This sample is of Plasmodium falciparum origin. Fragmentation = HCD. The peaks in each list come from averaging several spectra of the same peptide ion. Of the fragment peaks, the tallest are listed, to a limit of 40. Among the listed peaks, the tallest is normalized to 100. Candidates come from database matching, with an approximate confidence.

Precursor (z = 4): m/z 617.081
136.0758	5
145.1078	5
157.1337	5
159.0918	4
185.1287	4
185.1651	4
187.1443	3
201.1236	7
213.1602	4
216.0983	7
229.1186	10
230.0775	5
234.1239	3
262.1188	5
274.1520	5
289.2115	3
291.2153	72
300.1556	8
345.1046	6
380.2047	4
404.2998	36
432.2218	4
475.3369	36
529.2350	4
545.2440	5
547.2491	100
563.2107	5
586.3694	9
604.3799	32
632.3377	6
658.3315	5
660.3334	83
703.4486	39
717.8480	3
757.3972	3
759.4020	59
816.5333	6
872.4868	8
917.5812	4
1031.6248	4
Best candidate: (itraq4)-EASDIVLADDNFNTIVEAIK(itraq4)
Certainty: near certain
Chemical formula: C103[13C]6H177N25[15N]2O37
Calculated mass: 2464.2941 Da
Explained intensity: 93%
Bonds covered: 14 of 19
Order not shown by the fragments: A2-S3, A8-F12
Ion assignments:
136.0758	5 ?
145.1078	5 intact tag
157.1337	5 int LA-CO
159.0918	4 ?
185.1287	4 int LA
185.1651	4 int IV-CO
187.1443	3 ?
201.1236	7 int DI-CO
213.1602	4 int IV
216.0983	7 int NT
229.1186	10 int DI
230.0775	5 int DN
234.1239	3 int NF-CO
262.1188	5 int NF
274.1520	5 b1
289.2115	3 ?
291.2153	72 y1
300.1556	8 int LAD
345.1046	6 int DDN
380.2047	4 ?
404.2998	36 y2
432.2218	4 b3
475.3369	36 y3
529.2350	4 b4-H2O
545.2440	5 ?
547.2491	100 b4
563.2107	5 ?
586.3694	9 y4-H2O
604.3799	32 y4
632.3377	6 a5
658.3315	5 ?
660.3334	83 b5
703.4486	39 y5
717.8480	3 ?
757.3972	3 ?
759.4020	59 b6
816.5333	6 y6
872.4868	8 b7
917.5812	4 y7
1031.6248	4 y8